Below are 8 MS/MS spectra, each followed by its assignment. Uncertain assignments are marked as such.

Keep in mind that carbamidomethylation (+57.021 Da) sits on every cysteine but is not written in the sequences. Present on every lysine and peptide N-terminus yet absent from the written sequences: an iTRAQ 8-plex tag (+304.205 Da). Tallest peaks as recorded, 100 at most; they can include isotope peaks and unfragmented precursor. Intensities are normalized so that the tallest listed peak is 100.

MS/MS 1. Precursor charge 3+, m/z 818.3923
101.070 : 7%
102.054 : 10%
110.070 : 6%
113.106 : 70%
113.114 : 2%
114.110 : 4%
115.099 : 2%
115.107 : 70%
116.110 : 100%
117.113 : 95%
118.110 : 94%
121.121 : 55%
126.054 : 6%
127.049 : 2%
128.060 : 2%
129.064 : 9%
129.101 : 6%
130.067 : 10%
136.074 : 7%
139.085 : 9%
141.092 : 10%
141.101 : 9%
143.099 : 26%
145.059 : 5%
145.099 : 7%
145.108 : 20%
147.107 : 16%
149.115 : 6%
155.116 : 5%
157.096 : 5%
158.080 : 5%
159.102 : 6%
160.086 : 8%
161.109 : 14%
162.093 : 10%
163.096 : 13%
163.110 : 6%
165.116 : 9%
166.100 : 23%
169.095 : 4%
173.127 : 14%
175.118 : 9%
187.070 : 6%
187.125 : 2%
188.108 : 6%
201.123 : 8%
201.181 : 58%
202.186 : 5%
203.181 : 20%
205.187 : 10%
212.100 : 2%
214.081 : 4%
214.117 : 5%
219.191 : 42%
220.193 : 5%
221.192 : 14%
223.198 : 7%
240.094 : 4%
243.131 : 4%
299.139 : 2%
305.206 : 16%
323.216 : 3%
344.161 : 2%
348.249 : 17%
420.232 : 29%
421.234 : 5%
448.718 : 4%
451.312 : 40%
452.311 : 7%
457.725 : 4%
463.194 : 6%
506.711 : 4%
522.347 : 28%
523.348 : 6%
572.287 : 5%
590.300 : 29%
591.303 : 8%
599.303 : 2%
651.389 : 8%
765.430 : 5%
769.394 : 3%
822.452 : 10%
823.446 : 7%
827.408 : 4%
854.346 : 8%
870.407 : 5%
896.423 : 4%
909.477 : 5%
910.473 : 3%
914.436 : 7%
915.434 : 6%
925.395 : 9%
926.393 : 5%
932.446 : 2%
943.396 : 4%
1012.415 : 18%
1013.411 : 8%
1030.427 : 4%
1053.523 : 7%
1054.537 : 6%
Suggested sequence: DTS[Phospho]PSASIEGAGSSGNEAK
Match confidence: very high
Modified residues: phosphorylation on S3; Error: -1.2 ppm; Protein match: La-related protein 1 (larp, Q9VAW5); Neutral mass: 2452.155 Da
Peaks accounted for: 102.054 -> imm E, 113.106 -> reporter, 113.114 -> reporter, 114.110 -> reporter, 115.107 -> reporter, 116.110 -> reporter, 117.113 -> reporter, 118.110 -> reporter, 121.121 -> reporter, 305.206 -> cleaved tag, 420.232 -> b1, 421.234 -> b1 M+1, 451.312 -> y1, 452.311 -> y1 M+1, 522.347 -> y2, 523.348 -> y2 M+1, 590.300 -> b3-H3PO4, 591.303 -> b3-H3PO4 M+1, 651.389 -> y3, 765.430 -> y4, 822.452 -> y5, 854.346 -> b5-H2O, 909.477 -> y6, 910.473 -> y6 M+1, 925.395 -> b6-H2O, 926.393 -> b6-H2O M+1, 932.446 -> b7-H3PO4, 943.396 -> b6, 1012.415 -> b7-H2O, 1013.411 -> b7-H2O M+1, 1030.427 -> b7, 1053.523 -> y8

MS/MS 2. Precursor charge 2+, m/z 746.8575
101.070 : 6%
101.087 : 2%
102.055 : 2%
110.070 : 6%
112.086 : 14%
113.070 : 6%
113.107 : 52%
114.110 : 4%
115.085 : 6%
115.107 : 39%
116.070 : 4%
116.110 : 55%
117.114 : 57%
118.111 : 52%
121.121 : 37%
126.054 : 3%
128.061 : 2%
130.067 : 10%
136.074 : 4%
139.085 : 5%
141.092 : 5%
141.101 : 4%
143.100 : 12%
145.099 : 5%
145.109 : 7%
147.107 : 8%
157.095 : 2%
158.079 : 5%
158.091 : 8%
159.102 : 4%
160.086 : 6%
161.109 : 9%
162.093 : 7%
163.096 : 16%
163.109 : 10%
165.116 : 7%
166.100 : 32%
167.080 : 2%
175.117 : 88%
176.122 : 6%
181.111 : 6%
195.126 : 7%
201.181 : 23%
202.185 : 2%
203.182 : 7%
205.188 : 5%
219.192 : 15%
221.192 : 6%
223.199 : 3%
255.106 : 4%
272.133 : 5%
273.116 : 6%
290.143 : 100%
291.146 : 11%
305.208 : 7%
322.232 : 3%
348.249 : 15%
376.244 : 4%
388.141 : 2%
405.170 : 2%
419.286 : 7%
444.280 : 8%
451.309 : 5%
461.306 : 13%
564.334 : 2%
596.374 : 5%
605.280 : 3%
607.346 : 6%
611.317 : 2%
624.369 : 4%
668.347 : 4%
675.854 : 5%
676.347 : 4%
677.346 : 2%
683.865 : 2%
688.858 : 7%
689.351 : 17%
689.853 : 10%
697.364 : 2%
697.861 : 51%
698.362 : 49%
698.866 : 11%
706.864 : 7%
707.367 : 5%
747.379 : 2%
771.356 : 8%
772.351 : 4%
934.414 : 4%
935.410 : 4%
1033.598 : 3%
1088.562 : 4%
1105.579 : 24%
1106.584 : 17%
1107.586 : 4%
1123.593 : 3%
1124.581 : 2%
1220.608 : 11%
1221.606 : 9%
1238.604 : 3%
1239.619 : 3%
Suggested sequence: RYPS[Phospho]TVDDR
Match confidence: high
Modified residues: phosphorylation on S4; Error: -1.4 ppm; Neutral mass: 1491.700 Da
Peaks accounted for: 112.086 -> imm R-NH3, 113.107 -> reporter, 114.110 -> reporter, 115.107 -> reporter, 116.110 -> reporter, 117.114 -> reporter, 118.111 -> reporter, 121.121 -> reporter, 136.074 -> imm Y, 158.091 -> y1-NH3, 175.117 -> y1, 176.122 -> y1 M+1, 272.133 -> y2-H2O, 273.116 -> y2-NH3, 290.143 -> y2, 291.146 -> y2 M+1, 305.208 -> cleaved tag, 388.141 -> y3-NH3, 405.170 -> y3, 461.306 -> b1, 596.374 -> a2, 605.280 -> y5, 607.346 -> b2-NH3, 624.369 -> b2, 697.861 -> parent-H3PO4^2, 698.362 -> parent-H3PO4^2 M+1, 698.866 -> parent-H3PO4^2 M+2, 771.356 -> y7-H3PO4, 934.414 -> y8-H3PO4, 935.410 -> y8-H3PO4 M+1, 1105.579 -> b7-H3PO4, 1106.584 -> b7-H3PO4 M+1, 1107.586 -> b7-H3PO4 M+2, 1220.608 -> b8-H3PO4, 1221.606 -> b8-H3PO4 M+1

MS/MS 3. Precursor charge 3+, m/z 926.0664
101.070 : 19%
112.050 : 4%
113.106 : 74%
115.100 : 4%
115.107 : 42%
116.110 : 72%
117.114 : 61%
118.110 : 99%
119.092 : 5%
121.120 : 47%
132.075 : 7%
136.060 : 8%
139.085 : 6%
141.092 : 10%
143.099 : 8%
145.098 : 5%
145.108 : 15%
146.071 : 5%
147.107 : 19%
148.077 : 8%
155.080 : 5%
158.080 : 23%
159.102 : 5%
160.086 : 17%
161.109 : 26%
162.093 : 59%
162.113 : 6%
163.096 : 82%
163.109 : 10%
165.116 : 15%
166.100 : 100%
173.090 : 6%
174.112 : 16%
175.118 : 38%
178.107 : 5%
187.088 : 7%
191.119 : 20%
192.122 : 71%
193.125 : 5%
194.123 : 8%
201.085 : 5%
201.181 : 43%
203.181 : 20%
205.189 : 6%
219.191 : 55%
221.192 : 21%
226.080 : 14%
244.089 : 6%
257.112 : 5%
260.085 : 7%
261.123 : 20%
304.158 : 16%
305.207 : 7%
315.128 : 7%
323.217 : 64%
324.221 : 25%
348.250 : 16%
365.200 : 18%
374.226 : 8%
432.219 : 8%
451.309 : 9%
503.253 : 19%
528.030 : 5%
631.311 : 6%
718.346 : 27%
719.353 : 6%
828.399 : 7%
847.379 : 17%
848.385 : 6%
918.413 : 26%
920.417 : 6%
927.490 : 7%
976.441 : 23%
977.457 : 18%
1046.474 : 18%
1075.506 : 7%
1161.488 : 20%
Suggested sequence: S[Phospho]SQQSGDVAENQDQAESQAQER
Match confidence: very low
Could also be: SSQQS[Phospho]GDVAENQDQAESQAQER (very low); SS[Phospho]QQSGDVAENQDQAESQAQER (very low)
Same sequence; the site is what is uncertain.
Protein match: GH11711p (CG17093, Q9VKT1); Neutral mass: 2775.177 Da
Peaks accounted for (first sequence): 101.070 -> imm Q, 113.106 -> reporter, 115.107 -> reporter, 116.110 -> reporter, 117.114 -> reporter, 118.110 -> reporter, 121.120 -> reporter, 175.118 -> y1, 304.158 -> y2, 432.219 -> y3, 503.253 -> y4, 631.311 -> y5, 718.346 -> y6, 719.353 -> y6 M+1, 847.379 -> y7, 848.385 -> y7 M+1, 918.413 -> y8, 976.441 -> b7-H3PO4, 1046.474 -> y9, 1075.506 -> b8-H3PO4, 1161.488 -> y10

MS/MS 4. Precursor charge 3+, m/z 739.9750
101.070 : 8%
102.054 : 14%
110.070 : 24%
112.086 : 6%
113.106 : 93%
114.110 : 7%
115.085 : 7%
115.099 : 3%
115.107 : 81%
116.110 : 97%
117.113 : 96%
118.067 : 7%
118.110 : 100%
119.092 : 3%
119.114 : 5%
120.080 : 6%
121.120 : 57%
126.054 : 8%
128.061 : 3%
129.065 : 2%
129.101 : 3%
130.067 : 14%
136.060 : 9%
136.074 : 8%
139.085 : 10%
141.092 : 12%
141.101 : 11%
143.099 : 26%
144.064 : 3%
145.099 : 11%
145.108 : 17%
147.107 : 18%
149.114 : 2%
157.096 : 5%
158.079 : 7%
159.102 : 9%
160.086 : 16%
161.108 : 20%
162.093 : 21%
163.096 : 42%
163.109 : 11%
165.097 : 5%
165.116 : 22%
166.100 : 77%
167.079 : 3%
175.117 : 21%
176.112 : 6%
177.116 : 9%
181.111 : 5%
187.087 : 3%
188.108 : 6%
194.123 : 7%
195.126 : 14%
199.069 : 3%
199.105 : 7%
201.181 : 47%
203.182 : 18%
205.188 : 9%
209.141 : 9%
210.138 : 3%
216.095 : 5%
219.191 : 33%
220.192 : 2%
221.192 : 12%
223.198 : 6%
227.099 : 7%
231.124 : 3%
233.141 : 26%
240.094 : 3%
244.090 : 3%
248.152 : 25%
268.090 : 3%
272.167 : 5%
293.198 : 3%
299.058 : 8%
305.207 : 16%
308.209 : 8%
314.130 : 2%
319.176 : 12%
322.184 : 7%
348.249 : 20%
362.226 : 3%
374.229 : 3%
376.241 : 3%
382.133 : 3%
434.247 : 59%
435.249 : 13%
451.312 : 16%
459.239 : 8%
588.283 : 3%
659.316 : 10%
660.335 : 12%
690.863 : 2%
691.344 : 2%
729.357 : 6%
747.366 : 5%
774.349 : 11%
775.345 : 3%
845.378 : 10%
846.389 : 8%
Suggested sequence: EPESST[Phospho]DNEADAEHFR
Match confidence: low
Could also be: EPESS[Phospho]TDNEADAEHFR (low); EPES[Phospho]STDNEADAEHFR (very low)
Same sequence; the site is what is uncertain.
Protein match: Nucleosome assembly protein NAP-1 (Nap1, Q24150); Neutral mass: 2216.903 Da
Peaks accounted for (first sequence): 102.054 -> imm E, 110.070 -> imm H, 112.086 -> imm R-NH3, 113.106 -> reporter, 114.110 -> reporter, 115.107 -> reporter, 116.110 -> reporter, 117.113 -> reporter, 118.110 -> reporter, 119.114 -> reporter, 121.120 -> reporter, 175.117 -> y1, 305.207 -> cleaved tag, 322.184 -> y2, 434.247 -> b1, 435.249 -> b1 M+1, 459.239 -> y3, 588.283 -> y4, 659.316 -> y5, 660.335 -> b3, 729.357 -> b4-H2O, 747.366 -> b4, 774.349 -> y6, 775.345 -> y6 M+1, 845.378 -> y7, 846.389 -> y7 M+1

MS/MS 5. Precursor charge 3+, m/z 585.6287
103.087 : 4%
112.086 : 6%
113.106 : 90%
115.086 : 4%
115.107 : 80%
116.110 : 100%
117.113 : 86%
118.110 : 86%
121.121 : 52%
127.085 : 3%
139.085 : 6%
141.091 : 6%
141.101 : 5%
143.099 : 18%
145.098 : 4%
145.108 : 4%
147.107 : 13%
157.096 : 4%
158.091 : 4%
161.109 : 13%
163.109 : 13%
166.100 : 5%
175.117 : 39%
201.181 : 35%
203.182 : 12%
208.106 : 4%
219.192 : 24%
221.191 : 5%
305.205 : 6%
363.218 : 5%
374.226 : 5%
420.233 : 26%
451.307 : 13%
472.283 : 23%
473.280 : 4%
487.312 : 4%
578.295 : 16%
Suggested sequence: DTGPSTS[Phospho]PRPSLR
Match confidence: low
Could also be: DTGPS[Phospho]TSPRPSLR (very low); DT[Phospho]GPSTSPRPSLR (very low); DTGPST[Phospho]SPRPSLR (very low)
Same sequence; the site is what is uncertain.
Protein match: AMO (Pkd2, Q6T3S5); Neutral mass: 1753.864 Da
Peaks accounted for (first sequence): 112.086 -> imm R-NH3, 113.106 -> reporter, 115.107 -> reporter, 116.110 -> reporter, 117.113 -> reporter, 118.110 -> reporter, 121.121 -> reporter, 158.091 -> y1-NH3, 175.117 -> y1, 363.218 -> y6^2, 420.233 -> b1, 472.283 -> y4

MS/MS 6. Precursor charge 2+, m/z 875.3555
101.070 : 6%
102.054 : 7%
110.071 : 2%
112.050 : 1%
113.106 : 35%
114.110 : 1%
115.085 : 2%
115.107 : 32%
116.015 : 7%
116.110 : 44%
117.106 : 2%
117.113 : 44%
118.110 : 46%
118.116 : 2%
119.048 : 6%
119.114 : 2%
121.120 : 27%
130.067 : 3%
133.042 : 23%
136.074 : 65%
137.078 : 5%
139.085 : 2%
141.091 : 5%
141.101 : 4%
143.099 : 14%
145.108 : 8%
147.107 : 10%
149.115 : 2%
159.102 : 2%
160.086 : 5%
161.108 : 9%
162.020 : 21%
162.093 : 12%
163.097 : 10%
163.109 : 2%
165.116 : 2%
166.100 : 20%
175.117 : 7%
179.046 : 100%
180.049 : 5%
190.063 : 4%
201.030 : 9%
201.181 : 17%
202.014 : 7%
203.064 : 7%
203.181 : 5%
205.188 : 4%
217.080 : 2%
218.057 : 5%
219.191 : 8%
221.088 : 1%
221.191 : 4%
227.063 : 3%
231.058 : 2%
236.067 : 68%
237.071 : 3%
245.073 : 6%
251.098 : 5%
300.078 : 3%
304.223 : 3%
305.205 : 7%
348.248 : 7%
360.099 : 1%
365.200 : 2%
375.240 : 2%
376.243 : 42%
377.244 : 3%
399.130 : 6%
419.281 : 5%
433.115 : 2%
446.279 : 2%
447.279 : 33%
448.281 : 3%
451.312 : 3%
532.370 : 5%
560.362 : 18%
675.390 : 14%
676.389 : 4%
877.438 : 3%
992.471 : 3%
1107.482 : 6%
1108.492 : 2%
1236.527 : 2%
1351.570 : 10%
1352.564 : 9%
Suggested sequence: AAIDSDDDEDYGC
Match confidence: very high
Modified residues: only the fixed ones; Error: -1.5 ppm; Protein match: GEO07442p1 (PDCD-5, Q9VUZ8); Neutral mass: 1748.696 Da
Peaks accounted for: 102.054 -> imm E, 113.106 -> reporter, 114.110 -> reporter, 115.107 -> reporter, 116.110 -> reporter, 117.106 -> reporter, 117.113 -> reporter, 118.110 -> reporter, 118.116 -> reporter, 119.114 -> reporter, 121.120 -> reporter, 133.042 -> imm C(cam), 136.074 -> imm Y, 137.078 -> imm Y M+1, 179.046 -> y1, 180.049 -> y1 M+1, 203.064 -> int DS, 217.080 -> int DE-CO, 218.057 -> y2-H2O, 221.088 -> int YG, 227.063 -> int DE-H2O, 231.058 -> int DD, 236.067 -> y2, 237.071 -> y2 M+1, 245.073 -> int DE, 348.248 -> a1, 360.099 -> int DDE, 376.243 -> b1, 377.244 -> b1 M+1, 399.130 -> y3, 419.281 -> a2, 433.115 -> int DSDD, 447.279 -> b2, 448.281 -> b2 M+1, 532.370 -> a3, 560.362 -> b3, 675.390 -> b4, 676.389 -> b4 M+1, 877.438 -> b6, 992.471 -> b7, 1107.482 -> b8, 1108.492 -> b8 M+1, 1236.527 -> b9, 1351.570 -> b10, 1352.564 -> b10 M+1

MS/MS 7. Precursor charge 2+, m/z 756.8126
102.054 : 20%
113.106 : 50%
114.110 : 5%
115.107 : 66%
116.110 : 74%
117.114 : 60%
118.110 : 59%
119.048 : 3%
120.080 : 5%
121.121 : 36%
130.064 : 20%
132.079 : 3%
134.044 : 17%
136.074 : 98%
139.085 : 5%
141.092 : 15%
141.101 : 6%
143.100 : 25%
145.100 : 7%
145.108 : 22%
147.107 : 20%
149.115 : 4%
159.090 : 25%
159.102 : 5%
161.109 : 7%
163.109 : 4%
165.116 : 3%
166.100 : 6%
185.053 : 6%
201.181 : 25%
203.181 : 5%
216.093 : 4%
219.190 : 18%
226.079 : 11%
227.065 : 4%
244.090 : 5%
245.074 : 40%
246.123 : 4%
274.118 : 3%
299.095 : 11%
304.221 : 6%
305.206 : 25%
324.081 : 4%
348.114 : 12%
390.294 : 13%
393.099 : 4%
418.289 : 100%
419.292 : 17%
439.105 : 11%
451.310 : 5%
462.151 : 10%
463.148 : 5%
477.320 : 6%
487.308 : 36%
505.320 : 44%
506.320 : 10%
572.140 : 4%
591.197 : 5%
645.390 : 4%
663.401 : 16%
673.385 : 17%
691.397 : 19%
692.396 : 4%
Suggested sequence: LSWYS[Phospho]DNED
Match confidence: high
Modified residues: phosphorylation on S5; Error: -1.2 ppm; Protein match: Heterochromatin protein 1 (Su(var)205, P05205); Neutral mass: 1511.611 Da
Peaks accounted for: 102.054 -> imm E, 113.106 -> reporter, 114.110 -> reporter, 115.107 -> reporter, 116.110 -> reporter, 117.114 -> reporter, 118.110 -> reporter, 121.121 -> reporter, 134.044 -> y1, 136.074 -> imm Y, 159.090 -> imm W, 245.074 -> y2-H2O, 246.123 -> int SW-CO, 274.118 -> int SW, 390.294 -> a1, 418.289 -> b1, 419.292 -> b1 M+1, 505.320 -> b2, 506.320 -> b2 M+1, 663.401 -> a3, 673.385 -> b3-H2O, 691.397 -> b3, 692.396 -> b3 M+1

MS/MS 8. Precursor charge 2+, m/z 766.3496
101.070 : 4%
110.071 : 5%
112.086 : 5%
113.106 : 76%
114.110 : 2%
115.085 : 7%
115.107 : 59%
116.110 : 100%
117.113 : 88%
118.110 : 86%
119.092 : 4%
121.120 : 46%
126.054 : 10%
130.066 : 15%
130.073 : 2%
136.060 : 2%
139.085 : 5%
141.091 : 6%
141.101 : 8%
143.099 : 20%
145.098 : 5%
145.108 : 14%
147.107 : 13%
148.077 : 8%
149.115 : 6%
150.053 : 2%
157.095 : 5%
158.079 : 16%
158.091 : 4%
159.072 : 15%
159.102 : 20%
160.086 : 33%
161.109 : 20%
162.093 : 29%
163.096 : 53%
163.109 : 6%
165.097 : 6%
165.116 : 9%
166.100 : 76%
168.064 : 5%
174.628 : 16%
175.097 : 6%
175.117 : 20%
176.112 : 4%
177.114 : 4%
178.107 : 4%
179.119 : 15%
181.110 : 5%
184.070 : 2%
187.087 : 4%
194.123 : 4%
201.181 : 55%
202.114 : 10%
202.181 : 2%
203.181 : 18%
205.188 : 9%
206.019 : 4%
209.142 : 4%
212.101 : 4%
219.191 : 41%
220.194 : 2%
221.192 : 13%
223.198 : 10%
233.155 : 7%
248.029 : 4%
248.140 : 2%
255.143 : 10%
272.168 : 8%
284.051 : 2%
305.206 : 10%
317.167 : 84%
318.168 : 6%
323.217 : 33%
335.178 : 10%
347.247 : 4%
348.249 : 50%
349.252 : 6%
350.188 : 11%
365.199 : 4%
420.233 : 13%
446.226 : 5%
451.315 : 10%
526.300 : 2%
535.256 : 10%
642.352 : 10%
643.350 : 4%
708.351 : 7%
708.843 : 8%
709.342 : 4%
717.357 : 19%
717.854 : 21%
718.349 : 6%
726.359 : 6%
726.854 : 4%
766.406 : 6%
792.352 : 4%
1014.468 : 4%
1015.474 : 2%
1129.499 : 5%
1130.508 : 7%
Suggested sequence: DDSST[Phospho]PVSSPR
Match confidence: very low
Could also be: DDS[Phospho]STPVSSPR (very low); DDSS[Phospho]TPVSSPR (very low)
Same sequence; the site is what is uncertain.
Protein match: Eukaryotic translation initiation factor 4H2, isoform A (eIF4H2, Q9VA45); Neutral mass: 1530.685 Da
Peaks accounted for (first sequence): 112.086 -> imm R-NH3, 113.106 -> reporter, 114.110 -> reporter, 115.107 -> reporter, 116.110 -> reporter, 117.113 -> reporter, 118.110 -> reporter, 121.120 -> reporter, 158.091 -> y1-NH3, 175.117 -> y1, 255.143 -> y2-NH3, 272.168 -> y2, 420.233 -> b1, 446.226 -> y4, 535.256 -> b2, 642.352 -> y6, 643.350 -> y6 M+1, 717.357 -> parent-H3PO4^2, 717.854 -> parent-H3PO4^2 M+1, 718.349 -> parent-H3PO4^2 M+2, 792.352 -> b5-H3PO4, 1014.468 -> y10-H3PO4, 1015.474 -> y10-H3PO4 M+1

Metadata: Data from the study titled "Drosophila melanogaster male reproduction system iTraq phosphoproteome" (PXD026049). Species: Drosophila melanogaster. The study asks how Wolbachia (wMel) infection changes the phosphoproteome of the male reproductive system of Drosophila melanogaster, in relation to spermatogenesis. Male reproductive systems from Wolbachia-infected flies and uninfected (Wolbachia-free) flies were compared in three biological replicates each using iTRAQ labelling and phosphopeptide enrichment. Male reproductive systems (testis, accessory gland, ejaculatory duct and bulb) dissected; proteins extracted, digested, iTRAQ-labelled, phosphopeptides enriched with TiO2; LC-MS/MS on Q Exactive HF. Proteins were digested with trypsin. Instrument = Q Exactive HF; fragmentation = HCD.